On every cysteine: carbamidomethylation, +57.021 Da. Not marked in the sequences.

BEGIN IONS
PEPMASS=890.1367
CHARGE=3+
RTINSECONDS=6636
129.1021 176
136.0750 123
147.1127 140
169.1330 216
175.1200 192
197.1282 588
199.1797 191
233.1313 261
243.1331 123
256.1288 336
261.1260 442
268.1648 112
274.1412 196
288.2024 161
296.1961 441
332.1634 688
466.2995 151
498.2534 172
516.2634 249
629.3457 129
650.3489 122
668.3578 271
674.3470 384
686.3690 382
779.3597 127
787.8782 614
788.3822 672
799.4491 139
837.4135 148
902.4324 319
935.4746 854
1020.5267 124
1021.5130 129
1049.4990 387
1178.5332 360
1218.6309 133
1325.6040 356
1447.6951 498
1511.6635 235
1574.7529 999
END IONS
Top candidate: TTALELGIPVVPGSDGEVKTEEDALK (0.90)
Calculated monoisotopic mass: 2667.3855 Da
Mass error: +1.1 ppm
Share of listed intensity explained: 59%
Measured neutral mass: 2667.388 Da
Residues whose order the peaks leave open: T1-A3, L4-E5, P9-V10, P12-D15, G16-L25
Annotation:
1574.7529	y15
935.4746	y18++
788.3822	y15++ isotope
787.8782	y15++
197.1282	int. PV
296.1961	int. PVV
686.3690	b7
256.1288	b3-H2O
668.3578	b7-H2O
516.2634	b5
169.1330	int. PV-CO
274.1412	b3
129.1021	y1-H2O
498.2534	b5-H2O
837.4135	y16++
147.1127	y1
799.4491	b8
1218.6309	y11
629.3457	b6
779.3597	y15-NH3++
1020.5267	y20++
243.1331	int. LE
268.1648	int. GIP

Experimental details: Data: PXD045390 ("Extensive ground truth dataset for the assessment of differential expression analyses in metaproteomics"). Proteins were cut into peptides with trypsin. How were the spectra acquired? On Orbitrap Exploris 480, using HCD.